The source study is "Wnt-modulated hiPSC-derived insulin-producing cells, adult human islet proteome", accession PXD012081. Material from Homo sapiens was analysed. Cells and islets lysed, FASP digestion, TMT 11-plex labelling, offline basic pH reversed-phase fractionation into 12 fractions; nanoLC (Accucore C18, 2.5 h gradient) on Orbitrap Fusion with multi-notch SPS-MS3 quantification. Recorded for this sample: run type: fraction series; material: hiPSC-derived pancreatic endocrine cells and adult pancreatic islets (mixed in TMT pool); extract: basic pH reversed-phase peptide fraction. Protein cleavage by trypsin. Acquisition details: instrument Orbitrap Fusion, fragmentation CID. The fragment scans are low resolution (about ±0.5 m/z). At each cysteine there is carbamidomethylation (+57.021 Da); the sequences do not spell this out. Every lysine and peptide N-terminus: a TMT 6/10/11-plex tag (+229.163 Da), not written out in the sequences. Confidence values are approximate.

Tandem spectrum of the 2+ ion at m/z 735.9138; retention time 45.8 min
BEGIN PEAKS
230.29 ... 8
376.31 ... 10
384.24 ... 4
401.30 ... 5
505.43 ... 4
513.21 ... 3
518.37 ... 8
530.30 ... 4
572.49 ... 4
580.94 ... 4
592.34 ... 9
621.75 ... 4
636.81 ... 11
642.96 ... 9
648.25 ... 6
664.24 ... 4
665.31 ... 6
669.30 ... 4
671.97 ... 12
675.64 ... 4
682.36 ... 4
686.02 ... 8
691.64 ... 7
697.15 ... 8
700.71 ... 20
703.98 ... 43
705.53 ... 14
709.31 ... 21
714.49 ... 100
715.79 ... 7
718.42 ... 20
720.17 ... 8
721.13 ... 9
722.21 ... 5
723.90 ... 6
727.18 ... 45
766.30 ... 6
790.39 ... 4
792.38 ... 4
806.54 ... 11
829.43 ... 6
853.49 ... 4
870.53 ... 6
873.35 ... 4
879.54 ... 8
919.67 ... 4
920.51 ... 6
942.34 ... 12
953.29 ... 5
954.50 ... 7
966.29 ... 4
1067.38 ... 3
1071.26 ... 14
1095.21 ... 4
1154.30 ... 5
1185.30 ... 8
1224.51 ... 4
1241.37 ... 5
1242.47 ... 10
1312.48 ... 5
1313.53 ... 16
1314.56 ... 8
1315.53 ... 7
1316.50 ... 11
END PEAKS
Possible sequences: {"SSNFTLSEK": "99%"}
Monoisotopic mass: 1469.8132 Da
Share of listed intensity explained: 19%
Cleavages seen: 5 of 8
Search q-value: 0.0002
Source protein: Fibrinogen silencer-binding protein (FSBP, O95073)
Taxon: Homo sapiens
Explained peaks: 376.31 y1 or a2 | 505.43 y2 | 518.37 b3 | 592.34 y3 | 665.31 b4 | 705.53 y4 | 727.18 precursor-H2O 2+ | 766.30 b5 | 806.54 y5 | 879.54 b6